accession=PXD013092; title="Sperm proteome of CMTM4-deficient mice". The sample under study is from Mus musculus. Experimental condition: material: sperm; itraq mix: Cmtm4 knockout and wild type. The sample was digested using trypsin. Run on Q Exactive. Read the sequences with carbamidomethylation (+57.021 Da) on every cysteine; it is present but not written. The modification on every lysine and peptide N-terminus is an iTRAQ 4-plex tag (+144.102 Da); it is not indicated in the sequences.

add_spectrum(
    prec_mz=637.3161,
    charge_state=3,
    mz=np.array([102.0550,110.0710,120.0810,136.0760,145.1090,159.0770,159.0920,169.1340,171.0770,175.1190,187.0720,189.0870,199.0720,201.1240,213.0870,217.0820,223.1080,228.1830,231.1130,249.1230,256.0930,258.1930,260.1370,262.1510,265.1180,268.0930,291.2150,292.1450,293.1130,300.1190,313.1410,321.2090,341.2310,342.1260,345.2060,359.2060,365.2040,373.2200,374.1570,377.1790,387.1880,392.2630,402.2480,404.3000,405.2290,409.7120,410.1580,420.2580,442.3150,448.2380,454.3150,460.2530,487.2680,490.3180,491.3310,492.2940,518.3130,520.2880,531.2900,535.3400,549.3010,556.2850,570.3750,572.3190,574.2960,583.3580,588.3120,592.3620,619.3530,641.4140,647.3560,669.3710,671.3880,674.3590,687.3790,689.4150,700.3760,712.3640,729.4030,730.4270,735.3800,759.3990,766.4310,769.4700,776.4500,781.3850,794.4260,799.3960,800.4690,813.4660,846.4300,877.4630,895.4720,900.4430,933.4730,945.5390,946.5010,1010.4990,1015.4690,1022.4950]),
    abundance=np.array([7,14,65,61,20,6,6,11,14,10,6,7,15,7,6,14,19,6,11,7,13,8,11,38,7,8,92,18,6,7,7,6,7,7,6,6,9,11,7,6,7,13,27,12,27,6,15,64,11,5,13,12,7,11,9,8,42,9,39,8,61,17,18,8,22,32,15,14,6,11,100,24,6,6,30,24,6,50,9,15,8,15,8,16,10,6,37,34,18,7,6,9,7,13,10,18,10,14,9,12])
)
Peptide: M[Oxidation]LLEFTDTSYEEK - 99%
PTMs: oxidation on M1
Intensity explained: 58%
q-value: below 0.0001
Source protein: Glutathione S-transferase Mu 5 (Gstm5, P48774)
Protein positions: 22-34
Ion assignments: y1 (291.2150) | y2 (420.2580) | y3 (549.3010) | y4 (712.3640) | y5 (799.3960) | y6 (900.4430) | y7 (1015.4690) | b1 (292.1450) | b2 (405.2290) | b3 (518.3130) | b4 (647.3560) | b5 (794.4260) | b6 (895.4720) | b7 (1010.4990) | y2-18 (402.2480) | y3-18 (531.2900) | y5-18 (781.3850) | b2-64 (341.2310) | b3-64 (454.3150) | b4-64 (583.3580) | b5-64 (730.4270) | b6-18 (877.4630) | b7-64 (946.5010) | a3 (490.3180) | a5 (766.4310) | int(TS-18) (171.0770) | int(TS) (189.0870) | int(TD-18) (199.0720) | int(TD) (217.0820) | int(FT-18) (231.1130) | int(FT) (249.1230) | int(YE-28) (265.1180) | int(YE) (293.1130) | immonium E (102.0550) | immonium F (120.0810) | immonium Y (136.0760) | cleaved tag (145.1090)